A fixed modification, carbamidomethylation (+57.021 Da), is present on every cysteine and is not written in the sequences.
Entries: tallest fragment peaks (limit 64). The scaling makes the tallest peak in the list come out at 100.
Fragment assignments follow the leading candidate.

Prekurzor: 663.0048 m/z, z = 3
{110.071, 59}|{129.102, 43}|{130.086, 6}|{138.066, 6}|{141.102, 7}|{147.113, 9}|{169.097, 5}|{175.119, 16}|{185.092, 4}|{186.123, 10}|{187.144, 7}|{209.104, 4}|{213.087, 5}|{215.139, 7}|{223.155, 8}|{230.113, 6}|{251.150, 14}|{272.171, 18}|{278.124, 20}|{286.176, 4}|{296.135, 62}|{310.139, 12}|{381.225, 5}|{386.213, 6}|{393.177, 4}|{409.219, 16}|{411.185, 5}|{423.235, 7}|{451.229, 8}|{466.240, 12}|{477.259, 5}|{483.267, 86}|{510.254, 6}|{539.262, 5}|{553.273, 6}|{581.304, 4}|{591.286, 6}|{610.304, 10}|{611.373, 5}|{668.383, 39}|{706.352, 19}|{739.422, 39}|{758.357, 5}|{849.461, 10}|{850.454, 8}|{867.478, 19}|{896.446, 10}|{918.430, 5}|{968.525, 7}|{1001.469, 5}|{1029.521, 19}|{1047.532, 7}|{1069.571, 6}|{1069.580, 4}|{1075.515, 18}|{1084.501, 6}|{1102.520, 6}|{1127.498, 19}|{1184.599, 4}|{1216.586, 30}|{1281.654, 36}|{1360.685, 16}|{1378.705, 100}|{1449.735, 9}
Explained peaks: 175.119 -> y1, 386.213 -> y3, 483.267 -> y4, 668.383 -> y6, 739.422 -> y7, 867.478 -> y8, 968.525 -> y9, 1069.571 -> y10, 1184.599 -> y11, 1281.654 -> y12, 1378.705 -> y13, 1449.735 -> y14, 296.135 -> b3, 409.219 -> b4, 706.352 -> b7, 918.430 -> b9, 466.240 -> y4-NH3, 850.454 -> y8-NH3, 1360.685 -> y13-H2O, 278.124 -> b3-H2O, 591.286 -> b6-H2O, 1001.469 -> b10-H2O, 1102.520 -> b11-H2O, 381.225 -> a4, 141.102 -> int(AP-CO), 169.097 -> int(AP), 185.092 -> int(PD-CO), 186.123 -> int(GK), 209.104 -> int(AH), 213.087 -> int(PD), 223.155 -> int(HL-CO), 230.113 -> int(TQ), 251.150 -> int(HL), 310.139 -> int(PPD), 411.185 -> int(PPDT), 451.229 -> int(AHLE), 110.071 -> imm H
Top hit: SAHLEAPPDTTQAGKPPNR [99%]
Molecular formula: C84H135N27O29
Calculated monoisotopic mass: 1985.9919 Da
Error: +0.3 ppm
Intensity explained: 71%
Bonds covered: 14 of 18
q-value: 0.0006

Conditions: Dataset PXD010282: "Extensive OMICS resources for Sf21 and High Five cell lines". The study covers Spodoptera frugiperda and Trichoplusia ni. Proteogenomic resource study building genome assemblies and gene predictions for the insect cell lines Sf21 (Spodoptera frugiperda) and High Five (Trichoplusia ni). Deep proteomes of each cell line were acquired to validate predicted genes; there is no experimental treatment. Sample conditions: strain: Sf21; material: cells; extract: tryptic peptides, high pH reversed-phase prefractionated; method: MaxQuant Andromeda peak list, HCD FTMS. Digest: trypsin. Charge deconvolution was applied to those fragments whose charge was readable.